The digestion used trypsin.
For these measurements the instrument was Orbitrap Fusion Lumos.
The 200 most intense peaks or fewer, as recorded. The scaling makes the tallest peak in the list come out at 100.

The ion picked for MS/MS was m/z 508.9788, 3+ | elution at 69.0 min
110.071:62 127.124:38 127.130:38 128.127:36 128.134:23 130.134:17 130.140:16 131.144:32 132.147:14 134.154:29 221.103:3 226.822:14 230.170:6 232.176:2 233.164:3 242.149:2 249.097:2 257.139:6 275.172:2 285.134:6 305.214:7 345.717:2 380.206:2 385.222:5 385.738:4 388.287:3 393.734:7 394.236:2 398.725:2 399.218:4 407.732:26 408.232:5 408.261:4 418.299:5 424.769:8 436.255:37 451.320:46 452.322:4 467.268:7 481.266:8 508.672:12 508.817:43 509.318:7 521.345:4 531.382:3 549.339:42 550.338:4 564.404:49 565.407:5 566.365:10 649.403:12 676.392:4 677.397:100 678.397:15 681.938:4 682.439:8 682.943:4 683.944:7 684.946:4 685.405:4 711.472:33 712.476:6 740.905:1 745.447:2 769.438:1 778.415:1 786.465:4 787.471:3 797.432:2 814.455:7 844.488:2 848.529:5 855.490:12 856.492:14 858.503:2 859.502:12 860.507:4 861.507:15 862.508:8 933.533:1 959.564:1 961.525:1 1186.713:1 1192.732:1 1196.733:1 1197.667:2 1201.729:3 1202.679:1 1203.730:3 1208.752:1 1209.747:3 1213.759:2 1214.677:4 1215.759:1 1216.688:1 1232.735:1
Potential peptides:
1. (+304.21)-MLQHFIK(+304.21) [99%]
Modified residues: a TMTpro tag on the N-terminus and a TMTpro tag on K7; Theoretical neutral mass: 1523.9143 Da; Mass error: +0.2 ppm; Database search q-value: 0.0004
Fragment ions:
b3: 677.397
imm. H: 110.071
y2: 564.404
y1: 451.320
b2: 549.339
reporter: 127.130
reporter: 127.124
b1: 436.255
reporter: 128.127
y3: 711.472
reporter: 131.144
reporter: 134.154
b4²⁺: 407.732
reporter: 128.134
reporter: 130.134
reporter: 130.140
b3+i: 678.397
reporter: 132.147
a3: 649.403
y4²⁺: 424.769
b5²⁺: 481.266
intact tag: 305.214
b4: 814.455
y3+i: 712.476
internal HF-CO: 257.139
internal HF: 285.134
y2+i: 565.407
b4²⁺+i: 408.232
y4: 848.529
a4: 786.465
b2+i: 550.338
a2: 521.345
y1+i: 452.322
b4-NH3²⁺: 399.218
a1: 408.261
a4+i: 787.471
b4-H2O²⁺: 398.725
internal LQ: 242.149
b4-NH3: 797.432
y5-NH3: 959.564
a5: 933.533
b5: 961.525